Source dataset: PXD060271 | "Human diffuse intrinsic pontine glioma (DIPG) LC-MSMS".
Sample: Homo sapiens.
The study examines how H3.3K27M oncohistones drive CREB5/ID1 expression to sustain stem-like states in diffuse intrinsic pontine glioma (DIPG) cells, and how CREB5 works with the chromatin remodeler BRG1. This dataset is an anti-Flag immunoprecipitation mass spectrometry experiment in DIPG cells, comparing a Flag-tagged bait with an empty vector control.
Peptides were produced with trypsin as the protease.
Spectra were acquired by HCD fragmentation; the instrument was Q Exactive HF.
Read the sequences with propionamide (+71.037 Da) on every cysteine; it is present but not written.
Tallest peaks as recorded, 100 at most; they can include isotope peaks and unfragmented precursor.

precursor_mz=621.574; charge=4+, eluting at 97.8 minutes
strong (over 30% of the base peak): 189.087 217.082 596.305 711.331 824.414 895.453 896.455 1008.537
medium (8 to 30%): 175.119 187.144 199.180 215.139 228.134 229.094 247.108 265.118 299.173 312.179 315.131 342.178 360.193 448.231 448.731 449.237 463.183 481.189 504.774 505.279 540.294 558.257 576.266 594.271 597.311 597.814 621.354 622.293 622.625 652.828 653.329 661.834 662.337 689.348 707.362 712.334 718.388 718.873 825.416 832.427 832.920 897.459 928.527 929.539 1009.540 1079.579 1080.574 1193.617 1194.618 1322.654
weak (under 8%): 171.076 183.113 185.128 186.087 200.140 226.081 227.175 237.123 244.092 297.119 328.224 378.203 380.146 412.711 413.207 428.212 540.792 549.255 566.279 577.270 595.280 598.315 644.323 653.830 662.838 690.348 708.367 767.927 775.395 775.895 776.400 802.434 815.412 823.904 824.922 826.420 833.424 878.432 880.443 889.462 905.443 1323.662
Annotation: 175.119 [y1]; 185.128 [int AI]; 186.087 [int NA]; 187.144 [int TL-CO]; 189.087 [a2]; 199.180 [int LL-CO]; 200.140 [int LN-CO]; 215.139 [int TL]; 217.082 [b2]; 226.081 [int EN-H2O]; 227.175 [int LL]; 228.134 [int LN]; 229.094 [int NN]; 237.123 [int YT-CO]; 244.092 [int EN]; 247.108 [int YT-H2O]; 265.118 [int YT]; 297.119 [int ENA-H2O]; 299.173 [int NAI]; 312.179 [y2]; 315.131 [int ENA]; 328.224 [int TLL]; 342.178 [int LNN]; 360.193 [int YTL-H2O]; 378.203 [int YTL]; 380.146 [b3]; 412.711 [y6^2]; 428.212 [int LENA]; 448.231 [y7^2]; 448.731 [y7^2 M+1]; 449.237 [y3]; 463.183 [b4-H2O]; 481.189 [b4]; 504.774 [y8^2]; 505.279 [y8^2 M+1]; 540.294 [y9^2]; 540.792 [y9^2 M+1]; 566.279 [a5]; 576.266 [b5-H2O]; 577.270 [b5-H2O M+1]; 594.271 [b5]; 596.305 [y4]; 597.311 [y4 M+1]; 598.315 [y4 M+2]; 652.828 [y11-H2O^2]; 653.329 [y11-H2O^2 M+1]; 653.830 [y11-H2O^2 M+2]; 661.834 [y11^2]; 662.337 [y11^2 M+1]; 662.838 [y11^2 M+2]; 689.348 [b6-H2O]; 690.348 [b6-H2O M+1]; 707.362 [b6]; 708.367 [b6 M+1]; 711.331 [y5]; 712.334 [y5 M+1]; 718.388 [y12^2]; 775.395 [y13^2]; 775.895 [y13^2 M+1]; 776.400 [y13^2 M+2]; 802.434 [b7-H2O]; 823.904 [y14-NH3^2]; 824.414 [y6]; 825.416 [y6 M+1]; 826.420 [y6 M+2]; 832.427 [y14^2]; 878.432 [y7-NH3]; 880.443 [y15-NH3^2]; 895.453 [y7]; 896.455 [y7 M+1]; 897.459 [y7 M+2]; 1008.537 [y8]; 1009.540 [y8 M+1]; 1079.579 [y9]; 1080.574 [y9 M+1]; 1193.617 [y10]; 1194.618 [y10 M+1]; 1322.654 [y11]; 1323.662 [y11 M+1]
Ranked matches:
1. SEYTLLLNNLENAIALDFHHR (99%)
Molecular formula: C111H171N31O34
Calculated mass: 2482.2605 Da
Backbone bonds with an ion: 19 of 20
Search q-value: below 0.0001
Protein's organism: Homo sapiens
Observed mass: 2482.267 Da